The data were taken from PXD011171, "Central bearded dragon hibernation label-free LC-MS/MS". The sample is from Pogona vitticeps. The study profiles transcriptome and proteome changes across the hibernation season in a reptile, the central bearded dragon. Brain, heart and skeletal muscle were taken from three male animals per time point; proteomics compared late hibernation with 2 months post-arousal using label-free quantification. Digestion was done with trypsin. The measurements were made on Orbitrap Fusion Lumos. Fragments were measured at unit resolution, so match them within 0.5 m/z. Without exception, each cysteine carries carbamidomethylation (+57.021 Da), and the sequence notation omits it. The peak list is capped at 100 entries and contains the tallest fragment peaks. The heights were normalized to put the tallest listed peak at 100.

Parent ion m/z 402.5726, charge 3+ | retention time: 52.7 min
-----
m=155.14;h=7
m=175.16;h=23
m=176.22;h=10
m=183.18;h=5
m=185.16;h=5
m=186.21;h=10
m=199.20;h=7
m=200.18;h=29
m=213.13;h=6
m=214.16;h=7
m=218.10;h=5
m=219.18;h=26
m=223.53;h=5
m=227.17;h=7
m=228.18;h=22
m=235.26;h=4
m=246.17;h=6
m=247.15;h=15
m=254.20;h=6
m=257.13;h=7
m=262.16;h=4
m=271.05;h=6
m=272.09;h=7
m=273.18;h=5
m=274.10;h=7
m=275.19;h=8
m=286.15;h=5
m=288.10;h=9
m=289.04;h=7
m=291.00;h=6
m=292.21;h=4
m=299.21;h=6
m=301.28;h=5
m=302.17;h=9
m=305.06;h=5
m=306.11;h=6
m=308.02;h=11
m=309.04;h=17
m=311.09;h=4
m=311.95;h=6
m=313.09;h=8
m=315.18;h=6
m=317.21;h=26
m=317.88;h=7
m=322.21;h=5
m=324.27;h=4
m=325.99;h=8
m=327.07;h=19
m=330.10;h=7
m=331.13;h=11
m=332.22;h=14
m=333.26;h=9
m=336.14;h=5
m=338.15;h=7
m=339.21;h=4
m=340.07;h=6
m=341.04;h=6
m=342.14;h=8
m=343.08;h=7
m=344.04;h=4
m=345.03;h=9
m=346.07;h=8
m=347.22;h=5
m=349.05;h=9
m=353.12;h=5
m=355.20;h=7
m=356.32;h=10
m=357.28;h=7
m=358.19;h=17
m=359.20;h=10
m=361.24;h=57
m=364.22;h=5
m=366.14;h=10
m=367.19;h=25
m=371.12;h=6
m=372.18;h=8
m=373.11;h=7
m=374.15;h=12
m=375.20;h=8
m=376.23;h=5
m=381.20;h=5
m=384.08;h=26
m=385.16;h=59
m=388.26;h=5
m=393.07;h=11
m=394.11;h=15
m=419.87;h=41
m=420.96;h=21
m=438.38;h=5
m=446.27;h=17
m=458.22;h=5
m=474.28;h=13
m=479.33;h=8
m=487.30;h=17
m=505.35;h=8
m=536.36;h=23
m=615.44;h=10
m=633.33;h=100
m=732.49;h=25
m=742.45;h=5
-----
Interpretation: FVNIVPGFGKK
ID confidence: 99%
Modified residues: none
Monoisotopic mass: 1204.6968 Da
Precursor error: -0.7 ppm
Matched intensity: 31%
Backbone bonds with an ion: 8 of 10
Organism: Pogona vitticeps
Neutral mass: 1204.696 Da
Order not shown by the fragments: F1-V2
Peak identities:
633.33	y6
361.24	b3
219.18	a2
317.21	y6²⁺
367.19	y7²⁺
732.49	y7
536.36	y5
446.27	a4
247.15	b2
332.22	y3
474.28	b4
275.19	y2
479.33	y4